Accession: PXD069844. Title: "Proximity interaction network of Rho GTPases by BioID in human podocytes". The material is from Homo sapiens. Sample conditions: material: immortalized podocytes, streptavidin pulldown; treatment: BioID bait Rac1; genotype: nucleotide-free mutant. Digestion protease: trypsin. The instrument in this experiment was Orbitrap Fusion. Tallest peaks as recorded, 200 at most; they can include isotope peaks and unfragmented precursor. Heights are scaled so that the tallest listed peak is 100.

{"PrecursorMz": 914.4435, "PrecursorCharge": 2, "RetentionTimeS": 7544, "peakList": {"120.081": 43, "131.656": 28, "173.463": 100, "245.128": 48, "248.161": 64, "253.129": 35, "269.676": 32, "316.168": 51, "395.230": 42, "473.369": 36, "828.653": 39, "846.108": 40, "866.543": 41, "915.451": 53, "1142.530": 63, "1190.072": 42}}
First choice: FPAAGLEQEEFDVFTK
Posterior probability: 90%
Error: -0.1 ppm
Explained intensity: 41%
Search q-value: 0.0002
From protein: BMP-2-inducible protein kinase (BMP2K, Q9NSY1)
Location: 885-900
Observed mass: 1826.872 Da
Fragment assignments: 120.081 [imm F], 245.128 [b2], 248.161 [y2], 316.168 [b3], 395.230 [y3], 1142.530 [y9]